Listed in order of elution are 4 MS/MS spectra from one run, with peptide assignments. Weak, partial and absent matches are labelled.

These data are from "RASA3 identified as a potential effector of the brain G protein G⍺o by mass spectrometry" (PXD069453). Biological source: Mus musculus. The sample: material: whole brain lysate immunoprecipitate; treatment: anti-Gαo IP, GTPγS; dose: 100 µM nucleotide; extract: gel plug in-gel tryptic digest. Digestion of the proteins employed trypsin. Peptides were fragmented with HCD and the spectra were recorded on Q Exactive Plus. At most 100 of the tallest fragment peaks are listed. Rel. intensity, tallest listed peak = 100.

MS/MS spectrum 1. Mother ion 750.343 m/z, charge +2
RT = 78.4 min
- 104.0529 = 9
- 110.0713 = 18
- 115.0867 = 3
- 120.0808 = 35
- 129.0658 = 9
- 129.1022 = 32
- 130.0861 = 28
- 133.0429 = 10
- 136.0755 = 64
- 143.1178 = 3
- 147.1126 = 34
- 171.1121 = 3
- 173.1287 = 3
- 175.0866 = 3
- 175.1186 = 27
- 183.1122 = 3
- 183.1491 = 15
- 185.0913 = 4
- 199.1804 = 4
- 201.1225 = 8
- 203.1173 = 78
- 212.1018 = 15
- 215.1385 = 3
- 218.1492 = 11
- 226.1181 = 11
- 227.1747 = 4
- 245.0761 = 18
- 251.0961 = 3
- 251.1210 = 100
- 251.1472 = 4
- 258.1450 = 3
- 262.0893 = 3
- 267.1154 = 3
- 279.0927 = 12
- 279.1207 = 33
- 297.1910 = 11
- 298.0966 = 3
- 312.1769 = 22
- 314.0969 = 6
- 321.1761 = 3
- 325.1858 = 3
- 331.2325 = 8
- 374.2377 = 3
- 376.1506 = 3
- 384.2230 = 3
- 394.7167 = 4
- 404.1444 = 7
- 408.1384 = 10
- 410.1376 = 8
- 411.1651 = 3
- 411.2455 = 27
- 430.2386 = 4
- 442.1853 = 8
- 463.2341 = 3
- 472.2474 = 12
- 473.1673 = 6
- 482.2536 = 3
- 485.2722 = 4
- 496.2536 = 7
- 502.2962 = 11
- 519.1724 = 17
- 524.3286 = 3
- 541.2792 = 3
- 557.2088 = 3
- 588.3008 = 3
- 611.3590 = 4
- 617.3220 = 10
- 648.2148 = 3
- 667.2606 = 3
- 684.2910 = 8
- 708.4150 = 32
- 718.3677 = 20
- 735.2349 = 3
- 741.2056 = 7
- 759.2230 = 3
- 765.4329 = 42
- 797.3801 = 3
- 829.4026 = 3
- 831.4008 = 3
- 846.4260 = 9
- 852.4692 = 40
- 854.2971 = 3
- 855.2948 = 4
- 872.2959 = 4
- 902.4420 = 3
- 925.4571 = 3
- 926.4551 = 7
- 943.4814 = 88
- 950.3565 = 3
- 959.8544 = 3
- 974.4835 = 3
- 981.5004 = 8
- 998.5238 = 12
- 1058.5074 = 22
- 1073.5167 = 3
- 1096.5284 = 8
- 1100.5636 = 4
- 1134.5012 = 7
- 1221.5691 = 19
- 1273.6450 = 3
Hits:
- FMYDPQTDQNIK	0.90
Chemical formula: C66H98N16O22S
Observed mass: 1498.671 Da
Fragment assignments: [(251.1210, "a2"), (943.4814, "y8"), (136.0755, "immonium Y"), (120.0808, "immonium F"), (147.1126, "y1"), (129.1022, "y1-18"), (130.0861, "y1-17"), (1058.5074, "y9"), (718.3677, "y6"), (1221.5691, "y10"), (472.2474, "y8^2+"), (226.1181, "PQ internal"), (502.2962, "y4"), (617.3220, "y5"), (846.4260, "y7"), (104.0529, "immonium M"), (410.1376, "MYD internal"), (684.2910, "PQTDQN internal"), (926.4551, "y8-17"), (485.2722, "y4-17"), (374.2377, "y3"), (376.1506, "YDP internal"), (829.4026, "y7-17"), (557.2088, "b4"), (463.2341, "y8-18^2+")]

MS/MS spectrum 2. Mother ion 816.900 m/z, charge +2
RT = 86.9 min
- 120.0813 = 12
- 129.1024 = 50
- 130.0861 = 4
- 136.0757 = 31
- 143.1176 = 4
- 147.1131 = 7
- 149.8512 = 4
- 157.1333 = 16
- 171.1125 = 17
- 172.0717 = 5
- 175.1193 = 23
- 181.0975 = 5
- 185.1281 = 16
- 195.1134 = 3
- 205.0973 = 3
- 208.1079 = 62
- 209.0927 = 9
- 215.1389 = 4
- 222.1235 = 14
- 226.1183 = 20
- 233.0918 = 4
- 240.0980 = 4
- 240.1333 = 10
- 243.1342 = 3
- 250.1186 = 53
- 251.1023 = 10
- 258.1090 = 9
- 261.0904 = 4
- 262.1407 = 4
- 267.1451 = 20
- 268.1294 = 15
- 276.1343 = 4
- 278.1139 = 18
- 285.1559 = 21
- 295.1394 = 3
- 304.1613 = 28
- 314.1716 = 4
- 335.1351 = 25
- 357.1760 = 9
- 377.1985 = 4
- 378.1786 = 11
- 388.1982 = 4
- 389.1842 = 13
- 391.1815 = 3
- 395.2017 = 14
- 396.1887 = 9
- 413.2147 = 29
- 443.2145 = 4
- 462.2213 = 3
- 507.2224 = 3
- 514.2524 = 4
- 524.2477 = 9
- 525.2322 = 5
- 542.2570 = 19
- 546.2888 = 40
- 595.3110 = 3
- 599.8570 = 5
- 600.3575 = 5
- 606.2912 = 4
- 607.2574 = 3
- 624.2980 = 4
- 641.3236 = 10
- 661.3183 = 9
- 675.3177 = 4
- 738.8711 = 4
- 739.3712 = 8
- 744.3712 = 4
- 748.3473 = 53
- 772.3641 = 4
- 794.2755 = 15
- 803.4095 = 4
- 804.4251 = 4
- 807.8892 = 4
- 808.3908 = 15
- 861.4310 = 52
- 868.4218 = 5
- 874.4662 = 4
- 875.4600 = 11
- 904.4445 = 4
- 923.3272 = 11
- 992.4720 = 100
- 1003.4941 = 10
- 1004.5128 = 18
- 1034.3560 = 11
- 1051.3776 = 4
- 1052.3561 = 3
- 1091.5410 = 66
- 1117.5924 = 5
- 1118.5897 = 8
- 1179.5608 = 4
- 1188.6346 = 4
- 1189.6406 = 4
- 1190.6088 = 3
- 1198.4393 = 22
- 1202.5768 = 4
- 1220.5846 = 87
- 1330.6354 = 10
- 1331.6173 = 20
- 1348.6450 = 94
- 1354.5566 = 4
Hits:
- (+42.01)-NKQEVMISDLEER	0.85
- something else	0.15
Chemical formula: C67H113N19O26S
Observed mass: 1631.785 Da
Fragment assignments: [(992.4720, "y8"), (1348.6450, "y11"), (1220.5846, "y10"), (1091.5410, "y9"), (748.3473, "y6"), (861.4310, "y7"), (546.2888, "y4"), (413.2147, "b3"), (304.1613, "y2"), (175.1193, "y1"), (285.1559, "b2"), (1331.6173, "y11-17"), (267.1451, "b2-18"), (542.2570, "b4"), (268.1294, "b2-17"), (808.3908, "parent-17^2+"), (395.2017, "b3-18"), (1330.6354, "y11-18"), (641.3236, "b5"), (396.1887, "b3-17"), (661.3183, "y5"), (524.2477, "b4-18"), (258.1090, "QE internal"), (357.1760, "QEV internal"), (525.2322, "b4-17"), (868.4218, "b7-17"), (744.3712, "a6"), (215.1389, "LE-28 internal"), (1202.5768, "y10-18"), (807.8892, "parent-18^2+"), (624.2980, "b5-17"), (738.8711, "y12^2+"), (240.0980, "QE-18 internal"), (772.3641, "b6"), (243.1342, "LE internal")]

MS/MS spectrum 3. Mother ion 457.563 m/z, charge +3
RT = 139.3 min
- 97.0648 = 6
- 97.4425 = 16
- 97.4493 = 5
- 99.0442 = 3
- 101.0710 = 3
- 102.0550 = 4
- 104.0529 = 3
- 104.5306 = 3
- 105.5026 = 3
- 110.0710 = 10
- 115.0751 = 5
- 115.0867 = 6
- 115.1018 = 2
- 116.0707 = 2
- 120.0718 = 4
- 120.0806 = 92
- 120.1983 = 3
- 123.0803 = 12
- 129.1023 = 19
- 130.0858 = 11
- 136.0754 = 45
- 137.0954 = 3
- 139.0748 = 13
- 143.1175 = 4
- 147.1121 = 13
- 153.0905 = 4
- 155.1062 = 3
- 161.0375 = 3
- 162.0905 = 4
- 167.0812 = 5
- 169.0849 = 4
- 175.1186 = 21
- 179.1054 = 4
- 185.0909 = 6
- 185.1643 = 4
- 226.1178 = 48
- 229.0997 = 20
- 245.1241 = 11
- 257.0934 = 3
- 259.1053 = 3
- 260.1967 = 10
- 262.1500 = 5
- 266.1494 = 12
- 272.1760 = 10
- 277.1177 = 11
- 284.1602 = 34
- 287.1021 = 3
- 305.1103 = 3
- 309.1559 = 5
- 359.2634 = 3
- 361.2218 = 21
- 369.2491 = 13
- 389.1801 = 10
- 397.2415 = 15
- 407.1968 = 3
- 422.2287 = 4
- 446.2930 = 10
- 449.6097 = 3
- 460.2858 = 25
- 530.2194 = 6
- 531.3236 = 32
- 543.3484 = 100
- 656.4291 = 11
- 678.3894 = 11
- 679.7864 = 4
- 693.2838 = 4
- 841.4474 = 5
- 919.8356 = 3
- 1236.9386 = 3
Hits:
- (+42.01)-DFPQYFAVVSR	0.80
- something else	0.20
Observed mass: 1369.667 Da
Fragment assignments: [(120.0806, "immonium F"), (136.0754, "immonium Y"), (531.3236, "y5"), (460.2858, "y4"), (361.2218, "y3"), (175.1186, "y1"), (678.3894, "y6"), (245.1241, "y2-17"), (277.1177, "a2"), (389.1801, "PQY internal"), (530.2194, "b4"), (841.4474, "y7"), (262.1500, "y2"), (693.2838, "b5"), (305.1103, "b2"), (287.1021, "b2-18"), (101.0710, "immonium Q")]

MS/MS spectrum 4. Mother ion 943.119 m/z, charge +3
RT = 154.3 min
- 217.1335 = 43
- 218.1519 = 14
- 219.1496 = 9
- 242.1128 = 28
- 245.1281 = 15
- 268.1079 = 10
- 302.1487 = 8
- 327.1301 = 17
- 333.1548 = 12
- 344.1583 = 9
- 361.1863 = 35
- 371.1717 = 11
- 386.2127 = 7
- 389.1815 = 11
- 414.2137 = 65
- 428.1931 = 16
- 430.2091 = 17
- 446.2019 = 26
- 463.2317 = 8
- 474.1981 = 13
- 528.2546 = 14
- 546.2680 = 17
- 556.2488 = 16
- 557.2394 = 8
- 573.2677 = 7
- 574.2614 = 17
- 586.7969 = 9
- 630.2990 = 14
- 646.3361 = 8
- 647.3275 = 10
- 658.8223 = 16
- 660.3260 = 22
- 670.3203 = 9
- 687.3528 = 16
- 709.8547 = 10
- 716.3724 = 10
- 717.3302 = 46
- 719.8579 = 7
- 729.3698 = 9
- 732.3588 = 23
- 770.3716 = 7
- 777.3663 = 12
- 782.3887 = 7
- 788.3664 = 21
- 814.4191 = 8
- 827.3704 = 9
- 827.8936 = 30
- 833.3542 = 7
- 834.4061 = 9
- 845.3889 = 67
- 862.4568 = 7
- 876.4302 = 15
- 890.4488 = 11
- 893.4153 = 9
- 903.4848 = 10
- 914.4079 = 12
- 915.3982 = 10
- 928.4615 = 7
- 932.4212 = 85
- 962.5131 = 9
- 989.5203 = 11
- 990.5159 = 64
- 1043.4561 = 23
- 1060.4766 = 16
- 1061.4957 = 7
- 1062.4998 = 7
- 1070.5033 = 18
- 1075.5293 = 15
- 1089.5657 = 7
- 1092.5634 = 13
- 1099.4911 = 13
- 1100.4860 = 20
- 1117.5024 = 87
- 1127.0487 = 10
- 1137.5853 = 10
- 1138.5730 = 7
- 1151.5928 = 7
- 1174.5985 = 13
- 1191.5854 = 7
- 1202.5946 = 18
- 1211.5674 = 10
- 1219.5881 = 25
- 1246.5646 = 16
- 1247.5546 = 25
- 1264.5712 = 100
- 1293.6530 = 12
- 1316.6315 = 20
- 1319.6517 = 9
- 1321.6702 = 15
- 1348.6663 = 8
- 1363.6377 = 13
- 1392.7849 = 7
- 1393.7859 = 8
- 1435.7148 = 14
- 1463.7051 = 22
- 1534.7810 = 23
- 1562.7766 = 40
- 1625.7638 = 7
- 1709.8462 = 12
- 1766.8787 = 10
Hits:
- SGPFGQLFRPDNFIFGQTGAGNNWAK with an M+1 precursor	0.25
- SGPFGQLFRPDNFIFGQTGAGN(+0.98)NWAK	0.10
- SGPFGQLFRPDNFIFGQTGAGNN(+0.98)WAK	0.10
- SGPFGQLFRPDNFIFGQ(+0.98)TGAGNNWAK	0.10
- something else	0.45
Observed mass: 2826.335 Da (M+1 peak)
Fragment assignments under the best match: [(990.5159, "b9"), (361.1863, "a4"), (242.1128, "b3"), (446.2019, "b5"), (1219.5881, "y22^2+"), (732.3588, "b13^2+"), (1463.7051, "b13"), (1316.6315, "b12"), (1202.5946, "b11"), (1070.5033, "y19^2+"), (327.1301, "PDN internal"), (546.2680, "a6"), (430.2091, "PFGQ internal"), (574.2614, "b6"), (428.1931, "b5-18"), (687.3528, "b7"), (658.8223, "b12^2+"), (556.2488, "b6-18"), (218.1519, "y2"), (1435.7148, "a13"), (1174.5985, "a11"), (474.1981, "PDNF internal"), (333.1548, "FGQ internal"), (371.1717, "b4-18"), (389.1815, "b4"), (1127.0487, "y20^2+"), (344.1583, "GQTG internal"), (962.5131, "a9"), (670.3203, "b7-17"), (834.4061, "b8"), (557.2394, "b6-17"), (302.1487, "GPF internal"), (1061.4957, "y19-18^2+")]